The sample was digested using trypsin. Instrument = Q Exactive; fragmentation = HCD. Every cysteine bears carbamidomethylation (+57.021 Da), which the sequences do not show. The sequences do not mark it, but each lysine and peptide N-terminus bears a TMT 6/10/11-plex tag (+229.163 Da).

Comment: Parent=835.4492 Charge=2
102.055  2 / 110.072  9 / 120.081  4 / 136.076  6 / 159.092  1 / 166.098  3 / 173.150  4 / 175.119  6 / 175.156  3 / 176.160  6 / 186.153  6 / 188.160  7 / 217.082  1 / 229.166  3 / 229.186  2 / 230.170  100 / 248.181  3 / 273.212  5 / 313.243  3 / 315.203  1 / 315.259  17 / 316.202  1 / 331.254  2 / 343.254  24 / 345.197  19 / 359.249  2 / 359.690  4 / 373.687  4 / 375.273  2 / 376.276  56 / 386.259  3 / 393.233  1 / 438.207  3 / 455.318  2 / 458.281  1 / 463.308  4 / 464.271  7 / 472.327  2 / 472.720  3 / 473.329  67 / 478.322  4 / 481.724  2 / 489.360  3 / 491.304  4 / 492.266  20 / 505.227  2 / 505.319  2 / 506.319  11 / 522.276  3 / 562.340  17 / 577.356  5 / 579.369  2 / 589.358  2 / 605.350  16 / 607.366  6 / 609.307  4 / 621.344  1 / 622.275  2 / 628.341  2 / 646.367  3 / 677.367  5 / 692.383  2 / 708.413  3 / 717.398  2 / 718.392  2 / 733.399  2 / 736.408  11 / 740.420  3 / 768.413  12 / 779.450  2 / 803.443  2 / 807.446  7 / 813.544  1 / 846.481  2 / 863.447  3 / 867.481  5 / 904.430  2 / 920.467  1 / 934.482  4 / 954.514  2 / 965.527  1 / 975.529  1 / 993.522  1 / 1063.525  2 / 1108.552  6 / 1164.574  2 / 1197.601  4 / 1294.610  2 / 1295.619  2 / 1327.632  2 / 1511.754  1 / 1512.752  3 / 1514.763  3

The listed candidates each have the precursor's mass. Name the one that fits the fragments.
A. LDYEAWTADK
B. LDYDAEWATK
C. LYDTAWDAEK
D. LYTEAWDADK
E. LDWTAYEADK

D, LYTEAWDADK. Ion types: b and y; matched: 9 for A, 6 for B, 8 for C, 17 for D and 8 for E.

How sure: 99%
Labelled peaks: cleaved tag at 230.170, y1 at 376.276, b1 at 343.254, y3 at 562.340, a1 at 315.259, b2 at 506.319, b4 at 736.408, b5 at 807.446, b3 at 607.366, b7 at 1108.552, imm Y at 136.076, y4 at 677.367, y6 at 934.482, y2 at 491.304, a2 at 478.322, a4 at 708.413, y5 at 863.447, b9 M+1 at 1295.619, b4-H2O at 718.392, b9 at 1294.610, imm E at 102.055, y9 at 1327.632, y8 at 1164.574, a3 at 579.369, b3-H2O at 589.358, y1-NH3 at 359.249, a5 at 779.450, y7 at 1063.525, b6 at 993.522, a6 at 965.527, imm W at 159.092